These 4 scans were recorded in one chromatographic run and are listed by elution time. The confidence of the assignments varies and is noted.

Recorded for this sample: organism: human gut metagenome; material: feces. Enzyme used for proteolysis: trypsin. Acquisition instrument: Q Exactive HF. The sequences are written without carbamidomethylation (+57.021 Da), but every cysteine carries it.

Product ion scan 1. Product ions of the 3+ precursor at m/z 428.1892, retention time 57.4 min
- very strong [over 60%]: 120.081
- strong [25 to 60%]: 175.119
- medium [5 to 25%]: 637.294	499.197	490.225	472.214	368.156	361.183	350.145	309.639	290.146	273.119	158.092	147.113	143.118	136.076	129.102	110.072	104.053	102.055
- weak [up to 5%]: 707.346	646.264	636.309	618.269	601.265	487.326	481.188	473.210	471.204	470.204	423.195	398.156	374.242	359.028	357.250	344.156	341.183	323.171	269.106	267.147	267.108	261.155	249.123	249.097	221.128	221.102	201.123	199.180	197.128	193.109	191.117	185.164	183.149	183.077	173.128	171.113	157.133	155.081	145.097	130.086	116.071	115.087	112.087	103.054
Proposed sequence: TEHMFFGE(+14.02)DR
Est. probability: 85%
Modified residues: methylation on E8 | Theoretical neutral mass: 1281.5448 Da
Ions assigned:
102.055 → E immonium
104.053 → M immonium
110.072 → H immonium
112.087 → R-NH3 immonium
120.081 → F immonium
158.092 → y1-NH3
175.119 → y1
249.097 → int EH-H2O
267.108 → int EH
269.106 → int HM
273.119 → y2-NH3
290.146 → y2
350.145 → b3-H2O
368.156 → b3
471.204 → a4
472.214 → y4-H2O
481.188 → b4-H2O
490.225 → y4
499.197 → b4
618.269 → a5
637.294 → y5
646.264 → b5

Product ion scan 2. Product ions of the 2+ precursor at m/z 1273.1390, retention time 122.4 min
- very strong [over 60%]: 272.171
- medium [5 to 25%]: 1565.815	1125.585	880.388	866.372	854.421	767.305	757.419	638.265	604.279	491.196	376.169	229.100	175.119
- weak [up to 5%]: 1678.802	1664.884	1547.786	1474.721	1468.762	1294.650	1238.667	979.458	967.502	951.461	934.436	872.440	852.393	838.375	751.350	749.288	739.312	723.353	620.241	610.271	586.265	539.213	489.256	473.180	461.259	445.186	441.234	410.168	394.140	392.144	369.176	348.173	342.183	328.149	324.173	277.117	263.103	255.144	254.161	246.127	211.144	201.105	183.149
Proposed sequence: IPMFDFEVPTELPGVDSGILDPR as its M+1 isotope
Est. probability: 99%
Modified residues: none | Theoretical neutral mass: 2543.2618 Da
Ions assigned:
175.119 → y1
183.149 → a2
201.105 → int PM-CO
211.144 → b2
229.100 → int PM
254.161 → y2-H2O
255.144 → y2-NH3
263.103 → int FD
272.171 → y2
277.117 → int FE
324.173 → b3-H2O
328.149 → int PTE
342.183 → b3
369.176 → int PGVD
376.169 → int PMF
392.144 → int DFE
394.140 → int MFD
410.168 → int FDF
441.234 → int PTEL
461.259 → a4
489.256 → b4
491.196 → int PMFD
539.213 → int FDFE
586.265 → b5-H2O
604.279 → b5
638.265 → int PMFDF
723.353 → a6
751.350 → b6
757.419 → y7
767.305 → int PMFDFE
852.393 → a7
872.440 → y8
880.388 → b7
951.461 → a8
979.458 → b8
1125.585 → y11
1238.667 → y12
1468.762 → y14
1565.815 → y15
1664.884 → y16

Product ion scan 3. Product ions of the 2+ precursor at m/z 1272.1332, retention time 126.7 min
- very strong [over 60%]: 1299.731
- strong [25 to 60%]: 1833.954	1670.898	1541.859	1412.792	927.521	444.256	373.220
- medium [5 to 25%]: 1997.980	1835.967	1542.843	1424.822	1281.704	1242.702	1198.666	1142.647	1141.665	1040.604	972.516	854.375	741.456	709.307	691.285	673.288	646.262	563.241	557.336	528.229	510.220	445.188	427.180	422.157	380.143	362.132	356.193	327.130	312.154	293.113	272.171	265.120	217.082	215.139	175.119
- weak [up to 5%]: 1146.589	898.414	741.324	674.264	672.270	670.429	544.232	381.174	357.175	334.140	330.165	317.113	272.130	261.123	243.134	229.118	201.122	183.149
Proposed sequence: ESLDTYYEELGTTLGEALLAPTR as its M+1 isotope
Est. probability: 99%
Modified residues: none | Theoretical neutral mass: 2541.2486 Da
Ions assigned:
175.119 → y1
201.122 → int SL
215.139 → int TL
217.082 → b2
229.118 → int LD
243.134 → int EL
265.120 → int TY
293.113 → int YE
312.154 → b3-H2O
330.165 → b3
356.193 → y3-NH3
362.132 → int DTY-H2O
373.220 → y3
380.143 → int DTY
422.157 → int YEE
427.180 → b4-H2O
444.256 → y4
445.188 → b4
528.229 → b5-H2O
557.336 → y5
670.429 → y6
691.285 → b6-H2O
709.307 → b6
741.456 → y7
927.521 → y9
1040.604 → y10
1141.665 → y11
1242.702 → y12
1281.704 → y13-H2O
1299.731 → y13
1412.792 → y14
1541.859 → y15
1670.898 → y16
1833.954 → y17

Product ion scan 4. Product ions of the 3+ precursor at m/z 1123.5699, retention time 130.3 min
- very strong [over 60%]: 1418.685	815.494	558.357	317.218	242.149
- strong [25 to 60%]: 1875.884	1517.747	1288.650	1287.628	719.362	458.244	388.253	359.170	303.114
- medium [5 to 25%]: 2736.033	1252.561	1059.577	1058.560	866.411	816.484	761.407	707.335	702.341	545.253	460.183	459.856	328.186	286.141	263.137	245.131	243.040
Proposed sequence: AVAVTNYIVDLFAN(+0.98)PNFVMDNNEGSLGLAGLK as its M+1 isotope
Est. probability: 45%
Could also be: AVAVTNYIVDLFANPN(+0.98)FVMDNNEGSLGLAGLK as its M+1 isotope (prob. 40%)
Ions assigned (first sequence):
242.149 → b3
317.218 → y3
328.186 → int IVD
359.170 → int PNF
388.253 → y4
460.183 → int VMDN
558.357 → y6
702.341 → b7-NH3
719.362 → b7
815.494 → y9
1418.685 → y14
1517.747 → y15